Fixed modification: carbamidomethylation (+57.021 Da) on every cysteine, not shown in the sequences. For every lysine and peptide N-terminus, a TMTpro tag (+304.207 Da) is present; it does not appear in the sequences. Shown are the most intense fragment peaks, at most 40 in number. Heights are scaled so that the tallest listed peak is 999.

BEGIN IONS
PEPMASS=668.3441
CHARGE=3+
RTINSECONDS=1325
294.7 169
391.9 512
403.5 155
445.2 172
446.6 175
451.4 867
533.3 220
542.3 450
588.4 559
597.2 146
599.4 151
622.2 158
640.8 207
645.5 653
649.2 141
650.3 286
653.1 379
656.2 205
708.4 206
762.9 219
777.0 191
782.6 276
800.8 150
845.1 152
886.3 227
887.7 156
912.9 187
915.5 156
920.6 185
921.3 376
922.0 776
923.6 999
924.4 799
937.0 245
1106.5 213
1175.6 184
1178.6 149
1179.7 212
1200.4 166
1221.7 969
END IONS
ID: VENSWGEDHGHK (99%)
Molecular formula: C75[13C]14H133N21[15N]4O27 | Matched intensity: 44% | Neutral mass: 2002.010 Da | Residues the ladder does not order: N3-W5, G6-E7
Explained peaks: 294.7 -> y2^2, 391.9 -> y4^2, 451.4 -> y1, 533.3 -> b2, 542.3 -> y7^2, 588.4 -> y2, 645.5 -> y3, 708.4 -> b10^2, 777.0 -> b11^2, 782.6 -> y4, 800.8 -> y11^2, 920.6 -> b5, 1106.5 -> b7, 1221.7 -> b8

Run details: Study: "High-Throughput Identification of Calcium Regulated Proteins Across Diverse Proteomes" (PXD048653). The sample was obtained from Homo sapiens. Recorded for this sample: strain: HEK293T; material: cell lysate, soluble fraction after heating; treatment: thermal gradient 42-62 °C (PISA); fraction: 2. The peptides come from proteins digested with trypsin. The mass spectrometer used was Orbitrap Eclipse, with CID as the fragmentation method. Fragment m/z values are accurate only to about 0.5.